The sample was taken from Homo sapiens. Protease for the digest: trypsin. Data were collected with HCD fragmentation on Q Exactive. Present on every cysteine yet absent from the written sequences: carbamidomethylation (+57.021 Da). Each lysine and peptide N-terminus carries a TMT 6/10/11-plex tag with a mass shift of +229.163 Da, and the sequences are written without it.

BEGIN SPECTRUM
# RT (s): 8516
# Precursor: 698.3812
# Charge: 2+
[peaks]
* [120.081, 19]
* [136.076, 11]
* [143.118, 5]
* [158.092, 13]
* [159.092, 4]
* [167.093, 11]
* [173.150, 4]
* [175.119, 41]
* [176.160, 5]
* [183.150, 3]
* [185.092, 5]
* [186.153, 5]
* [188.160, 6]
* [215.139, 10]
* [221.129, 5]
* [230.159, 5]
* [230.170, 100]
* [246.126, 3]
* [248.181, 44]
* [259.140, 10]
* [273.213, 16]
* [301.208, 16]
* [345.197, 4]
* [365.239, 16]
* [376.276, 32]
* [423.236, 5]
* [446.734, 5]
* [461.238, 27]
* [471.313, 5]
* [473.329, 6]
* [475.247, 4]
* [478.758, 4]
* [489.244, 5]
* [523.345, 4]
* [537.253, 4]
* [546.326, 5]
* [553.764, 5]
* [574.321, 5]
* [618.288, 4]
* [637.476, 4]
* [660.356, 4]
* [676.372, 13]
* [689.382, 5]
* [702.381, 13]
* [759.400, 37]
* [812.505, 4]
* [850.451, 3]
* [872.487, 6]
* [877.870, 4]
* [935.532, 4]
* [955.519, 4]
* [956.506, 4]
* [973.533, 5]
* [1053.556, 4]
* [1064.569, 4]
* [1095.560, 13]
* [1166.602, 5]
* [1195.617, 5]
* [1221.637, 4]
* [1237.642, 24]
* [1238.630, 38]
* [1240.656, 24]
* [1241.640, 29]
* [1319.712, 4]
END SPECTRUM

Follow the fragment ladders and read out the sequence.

The precursor is at m/z 698.3812, its charge is 2+, and its neutral mass is 1394.748 Da.

Here is the y series, read from the C-terminus and starting from water plus a proton (19.018):
y1 175.119: +156.101 = R
y3 423.236: +248.117 = a gap (could be F + T, in either order)
y? 935.532: +512.296 = residues not identified by this step
y? 1095.560: +160.028 = C(+57.02)
Gap between the last y ion and the whole peptide (MH+): 300.20 = A with the terminal +229.16

b ladder as read from the N-terminus, with a proton (1.007) as the base:
b1 301.208: +300.201 = A with the terminal +229.16
b2 461.238: +160.030 = C(+57.02)
b3 574.321: +113.083 = L/I
b4 702.381: +128.060 = Q
b5 759.400: +57.019 = G
b6 872.487: +113.087 = L/I
b7 973.533: +101.046 = T
Gap between the last b ion and the whole peptide (MH+, less water): 404.21 = residues not identified by this step

So far the sequence reads ACLQGLT[248.117 Da]R, with masses in place of the unread parts. Any L could be I.

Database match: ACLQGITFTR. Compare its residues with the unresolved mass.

248.117: FT, 248.116 by calculation
Its calculated mass is 1394.754 Da, and the precursor gives 1394.748.

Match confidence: 0.99
Fragment assignments: 175.119 is y1, 423.236 is y3, 935.532 is y8, 1095.560 is y9, 301.208 is b1, 461.238 is b2, 574.321 is b3, 702.381 is b4, 759.400 is b5, 872.487 is b6, 973.533 is b7, 158.092 is y1-NH3, 259.140 is y2-NH3, 676.372 is y6-H2O, 955.519 is b7-H2O, 956.506 is b7-NH3, 273.213 is a1, 546.326 is a3, 689.382 is parent-H2O²⁺, 120.081 is immonium F, 230.170 is whole tag